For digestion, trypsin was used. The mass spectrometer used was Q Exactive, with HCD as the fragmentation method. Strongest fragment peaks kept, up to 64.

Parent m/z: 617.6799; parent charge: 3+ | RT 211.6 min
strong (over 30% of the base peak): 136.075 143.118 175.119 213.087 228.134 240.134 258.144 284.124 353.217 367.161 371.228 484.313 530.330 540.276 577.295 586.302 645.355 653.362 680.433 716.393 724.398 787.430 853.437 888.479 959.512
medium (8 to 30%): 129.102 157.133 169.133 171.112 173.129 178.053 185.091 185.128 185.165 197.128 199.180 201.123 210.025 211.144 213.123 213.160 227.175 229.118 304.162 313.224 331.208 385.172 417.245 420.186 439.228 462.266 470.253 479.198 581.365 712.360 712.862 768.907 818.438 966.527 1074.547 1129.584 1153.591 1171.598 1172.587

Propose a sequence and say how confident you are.
(+57.02)-LSILPVPDATAADLLER (confidence 90%)

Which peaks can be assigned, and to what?
175.119 y1, 304.162 y2, 417.245 y3, 530.330 y4, 645.355 y5, 716.393 y6, 787.430 y7, 888.479 y8, 959.512 y9, 1074.547 y10, 1171.598 y11, 586.302 y11^2, 171.112 b1, 258.144 b2, 371.228 b3, 484.313 b4, 581.365 b5, 680.433 b6, 1153.591 y11-H2O, 577.295 y11-H2O^2, 240.134 b2-H2O, 353.217 b3-H2O, 143.118 a1, 169.133 int. PV-CO, 173.129 int. SI-CO, 185.091 int. PD-CO, 197.128 int. PV, 199.180 int. IL-CO, 201.123 int. SI, 211.144 int. LP, 213.087 int. PD, 227.175 int. IL, 229.118 int. DL, 284.124 int. PDA, 385.172 int. PDAT

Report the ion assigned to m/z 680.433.
mz=680.433; ion=b6; description=the first 6 residues (LSILPV), charge 1+

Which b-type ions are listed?
b1, b2, b3, b4, b5 and b6.